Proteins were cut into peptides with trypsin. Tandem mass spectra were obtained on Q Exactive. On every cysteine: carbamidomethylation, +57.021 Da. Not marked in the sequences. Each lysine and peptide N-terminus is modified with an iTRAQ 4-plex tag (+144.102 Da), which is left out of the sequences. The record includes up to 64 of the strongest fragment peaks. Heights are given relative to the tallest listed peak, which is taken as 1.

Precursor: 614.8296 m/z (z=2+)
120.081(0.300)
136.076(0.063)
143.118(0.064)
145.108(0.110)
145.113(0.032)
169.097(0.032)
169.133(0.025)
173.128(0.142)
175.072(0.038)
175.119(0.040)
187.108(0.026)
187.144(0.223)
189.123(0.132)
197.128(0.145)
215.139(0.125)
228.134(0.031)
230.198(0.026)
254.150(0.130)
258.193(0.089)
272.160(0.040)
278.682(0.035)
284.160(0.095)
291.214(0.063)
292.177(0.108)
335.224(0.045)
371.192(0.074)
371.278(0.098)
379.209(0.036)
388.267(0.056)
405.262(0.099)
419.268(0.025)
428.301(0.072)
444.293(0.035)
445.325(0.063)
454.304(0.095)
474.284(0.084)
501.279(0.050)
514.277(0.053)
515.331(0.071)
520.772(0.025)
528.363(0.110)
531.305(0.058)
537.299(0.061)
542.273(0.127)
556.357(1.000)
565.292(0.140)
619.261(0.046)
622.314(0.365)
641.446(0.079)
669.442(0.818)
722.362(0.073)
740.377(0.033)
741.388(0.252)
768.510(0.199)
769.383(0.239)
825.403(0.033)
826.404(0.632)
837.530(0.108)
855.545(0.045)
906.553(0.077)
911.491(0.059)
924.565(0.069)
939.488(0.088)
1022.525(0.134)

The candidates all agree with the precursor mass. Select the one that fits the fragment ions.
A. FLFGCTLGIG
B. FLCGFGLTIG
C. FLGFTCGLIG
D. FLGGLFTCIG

The answer is B. For the b and y ions, the match counts are 4 for A, 8 for B, 3 for C and 3 for D.

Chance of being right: 0.99
Fragment matches: imm F at 120.081; whole tag at 145.108; y2 at 189.123; y3-H2O at 272.160; b1 at 292.177; b2 at 405.262; a3 at 537.299; b3 at 565.292; b4 at 622.314; a5 at 741.388; b5 at 769.383; b6 at 826.404; a7 at 911.491; b7 at 939.488; b8-H2O at 1022.525